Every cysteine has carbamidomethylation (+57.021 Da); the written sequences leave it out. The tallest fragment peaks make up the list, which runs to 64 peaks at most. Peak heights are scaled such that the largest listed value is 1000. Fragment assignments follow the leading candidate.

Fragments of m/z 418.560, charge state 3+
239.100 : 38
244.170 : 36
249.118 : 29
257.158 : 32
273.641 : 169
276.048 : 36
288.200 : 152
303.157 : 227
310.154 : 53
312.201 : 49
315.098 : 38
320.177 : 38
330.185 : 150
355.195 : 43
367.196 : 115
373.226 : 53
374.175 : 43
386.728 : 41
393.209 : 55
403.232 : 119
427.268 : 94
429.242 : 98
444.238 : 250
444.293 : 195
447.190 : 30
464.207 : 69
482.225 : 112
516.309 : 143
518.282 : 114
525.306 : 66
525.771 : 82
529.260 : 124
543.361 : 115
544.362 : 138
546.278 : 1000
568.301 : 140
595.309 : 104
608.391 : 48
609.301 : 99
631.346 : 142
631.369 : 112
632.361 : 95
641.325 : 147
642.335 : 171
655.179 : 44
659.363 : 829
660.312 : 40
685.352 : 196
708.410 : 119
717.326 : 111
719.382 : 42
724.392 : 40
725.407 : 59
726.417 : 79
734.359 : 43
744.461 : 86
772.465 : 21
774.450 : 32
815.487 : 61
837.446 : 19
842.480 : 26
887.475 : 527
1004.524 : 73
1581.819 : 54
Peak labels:
ion	m/z
y3 +YGK	367.196
y4 +D	482.225
y5 +I	595.309
y7 +EL	837.446
b2 +[Delta:H(2)C(2)]-HR	320.177
b4 +PE	546.278
b4(2+)	273.641
b5 +L	659.363
b5(2+)	330.185
b6(2+) +I	386.728
b7 +D	887.475
b7(2+)	444.238
b8(2+) +Y	525.771
y4-H2O	464.207
b2-NH3	303.157
b4-NH3	529.260
b5-NH3	642.335
a4	518.282
a5	631.369
int. PELID	568.301
Leading candidate: [Delta:H(2)C(2)]-HRPELIDYGK - 0.85
Mods: an acetaldehyde adduct on the N-terminus
Calculated monoisotopic mass: 1252.6564 Da
Cleavages seen: 7 of 9
From protein: Alpha-actinin-1 (ACTN1, P12814)
Position in protein: 186-195
Measured neutral mass: 1252.658 Da
Order not shown by the fragments: H1-R2, G9-K10

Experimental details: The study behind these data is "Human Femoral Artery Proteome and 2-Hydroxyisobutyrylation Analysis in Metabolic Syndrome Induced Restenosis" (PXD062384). Material from Homo sapiens was analysed. Digest: trypsin. The peptides were measured on timsTOF Pro. Multiply charged fragments may be listed at their singly charged m/z, since the data were charge-deconvoluted.